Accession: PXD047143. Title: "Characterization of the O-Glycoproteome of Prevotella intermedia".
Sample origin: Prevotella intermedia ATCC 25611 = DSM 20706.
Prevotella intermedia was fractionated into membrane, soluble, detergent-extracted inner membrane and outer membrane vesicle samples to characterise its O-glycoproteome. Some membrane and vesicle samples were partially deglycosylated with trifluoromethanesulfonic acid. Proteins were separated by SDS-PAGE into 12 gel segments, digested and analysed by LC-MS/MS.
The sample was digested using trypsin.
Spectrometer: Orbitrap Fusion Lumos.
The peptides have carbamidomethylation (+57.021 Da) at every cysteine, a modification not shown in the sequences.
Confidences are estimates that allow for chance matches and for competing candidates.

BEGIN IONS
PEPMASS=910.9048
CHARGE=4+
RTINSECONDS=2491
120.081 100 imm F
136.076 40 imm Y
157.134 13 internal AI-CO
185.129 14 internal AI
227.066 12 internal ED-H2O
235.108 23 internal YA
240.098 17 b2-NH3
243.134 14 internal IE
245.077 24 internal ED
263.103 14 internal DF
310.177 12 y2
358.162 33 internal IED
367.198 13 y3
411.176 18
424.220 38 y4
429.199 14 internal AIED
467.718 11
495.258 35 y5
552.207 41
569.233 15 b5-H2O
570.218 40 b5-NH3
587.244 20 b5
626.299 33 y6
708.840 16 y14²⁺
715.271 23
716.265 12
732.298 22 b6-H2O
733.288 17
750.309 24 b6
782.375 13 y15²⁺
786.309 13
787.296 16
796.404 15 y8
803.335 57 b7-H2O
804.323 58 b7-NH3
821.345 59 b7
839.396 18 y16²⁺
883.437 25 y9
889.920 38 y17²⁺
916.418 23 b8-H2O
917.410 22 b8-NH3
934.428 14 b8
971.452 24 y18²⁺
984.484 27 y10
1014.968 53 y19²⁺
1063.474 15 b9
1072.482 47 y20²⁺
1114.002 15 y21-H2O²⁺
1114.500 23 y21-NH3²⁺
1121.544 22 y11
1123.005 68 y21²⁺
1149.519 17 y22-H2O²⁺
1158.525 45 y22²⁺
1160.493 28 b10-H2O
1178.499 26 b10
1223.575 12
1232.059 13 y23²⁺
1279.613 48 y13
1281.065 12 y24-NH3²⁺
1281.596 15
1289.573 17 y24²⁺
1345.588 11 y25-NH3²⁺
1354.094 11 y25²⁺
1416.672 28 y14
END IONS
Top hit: QQDNTYAIEDFATDSYTNFHGTHTSGIMAGGYK (0.99)
Modifications: none | Elemental formula: C158H226N42O56S | Calculated mass: 3639.5849 Da | Explained intensity: 89% | Bond coverage: 25 of 32 | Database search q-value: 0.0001 | Neutral mass: 3639.590 Da | Residues whose order the peaks leave open: Q1-T5, G21-T22, G26-I27, Y32-K33